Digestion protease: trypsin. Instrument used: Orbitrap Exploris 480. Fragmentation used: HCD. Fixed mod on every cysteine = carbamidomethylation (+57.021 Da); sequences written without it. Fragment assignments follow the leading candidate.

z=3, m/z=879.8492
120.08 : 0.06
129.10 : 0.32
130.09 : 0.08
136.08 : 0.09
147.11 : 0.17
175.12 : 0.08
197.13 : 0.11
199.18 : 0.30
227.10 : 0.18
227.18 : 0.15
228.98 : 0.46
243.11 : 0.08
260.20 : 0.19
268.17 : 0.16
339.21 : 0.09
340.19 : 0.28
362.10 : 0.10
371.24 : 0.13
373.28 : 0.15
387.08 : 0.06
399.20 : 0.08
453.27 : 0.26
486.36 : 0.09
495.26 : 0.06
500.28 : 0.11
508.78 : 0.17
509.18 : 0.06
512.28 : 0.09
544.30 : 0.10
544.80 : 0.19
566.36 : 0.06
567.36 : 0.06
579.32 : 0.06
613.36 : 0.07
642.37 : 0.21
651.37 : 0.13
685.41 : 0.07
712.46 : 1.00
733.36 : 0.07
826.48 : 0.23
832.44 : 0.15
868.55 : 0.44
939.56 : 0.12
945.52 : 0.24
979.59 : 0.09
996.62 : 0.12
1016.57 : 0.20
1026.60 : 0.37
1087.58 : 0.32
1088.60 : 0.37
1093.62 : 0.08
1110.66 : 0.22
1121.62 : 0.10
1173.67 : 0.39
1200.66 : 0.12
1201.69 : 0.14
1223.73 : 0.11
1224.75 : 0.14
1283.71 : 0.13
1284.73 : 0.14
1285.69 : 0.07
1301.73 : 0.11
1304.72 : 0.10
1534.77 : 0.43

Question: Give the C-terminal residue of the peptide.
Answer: K, that is, lysine.

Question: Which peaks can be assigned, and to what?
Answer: 147.11 [y1], 260.20 [y2], 373.28 [y3], 486.36 [y4], 712.46 [y6], 868.55 [y8], 996.62 [y9], 1110.66 [y10], 1223.73 [y11], 733.36 [b6], 832.44 [b7], 945.52 [b8], 1016.57 [b9], 508.78 [b9++], 544.30 [b10++], 1200.66 [b11], 1301.73 [b12], 651.37 [b12++], 129.10 [y1-H2O], 130.09 [y1-NH3], 979.59 [y9-NH3], 1093.62 [y10-NH3], 1283.71 [b12-H2O], 642.37 [b12-H2O++], 197.13 [internal-PV], 199.18 [internal-LL-CO], 227.10 [internal-PE], 227.18 [internal-LL], 243.11 [internal-NQ], 340.19 [internal-PEI], 399.20 [internal-NQGV], 453.27 [internal-PEII], 566.36 [internal-PEIII], 136.08 [immonium Y], 1224.75 [y11 iso1]

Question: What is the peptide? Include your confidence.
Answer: KPVMNYVLAALTLLNQGVPEIIIK
Match confidence: near certain